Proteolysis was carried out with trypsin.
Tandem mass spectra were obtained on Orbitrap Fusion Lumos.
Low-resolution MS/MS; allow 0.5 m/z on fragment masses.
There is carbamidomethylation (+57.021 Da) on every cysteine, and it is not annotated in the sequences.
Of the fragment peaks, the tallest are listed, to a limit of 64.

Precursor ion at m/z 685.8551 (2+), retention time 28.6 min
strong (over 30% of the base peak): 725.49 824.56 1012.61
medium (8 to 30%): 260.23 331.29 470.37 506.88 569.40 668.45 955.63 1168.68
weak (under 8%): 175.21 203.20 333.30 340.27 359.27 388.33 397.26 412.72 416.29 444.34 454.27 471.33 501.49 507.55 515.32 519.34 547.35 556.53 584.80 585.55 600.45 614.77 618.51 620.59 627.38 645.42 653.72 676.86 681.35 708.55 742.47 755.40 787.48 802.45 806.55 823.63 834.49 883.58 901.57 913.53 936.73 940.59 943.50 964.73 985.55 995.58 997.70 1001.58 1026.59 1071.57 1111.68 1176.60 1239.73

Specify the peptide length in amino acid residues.
14 residues in total.

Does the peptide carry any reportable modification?
No modifications to list.

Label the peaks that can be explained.
y3 +ASR at 333.30 | y4 +H at 470.37 | y5 +V at 569.40 | y6 +V at 668.45 | y7 +G at 725.49 | y8 +V at 824.56 | y9 +M at 955.63 | y10 +G at 1012.61 | y10^2 at 506.88 | y11 +V at 1111.68 | y11^2 at 556.53 | y12 +G at 1168.68 | y13 +A at 1239.73 | b2 +MA at 203.20 | b3 +G at 260.23 | b4 +V at 359.27 | b5 +G at 416.29 | b6 +M at 547.35 | b9 +VGV at 802.45 | b10 +V at 901.57 | y7-17 at 708.55 | y8-18 at 806.55 | y10-17 at 995.58 | b10-18 at 883.58 | a4 at 331.29 | a5 at 388.33 | a6 at 519.34 | y4+i at 471.33

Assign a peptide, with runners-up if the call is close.
MAGVGMVGVVHASR
Confidence: very strong
Competing matches: -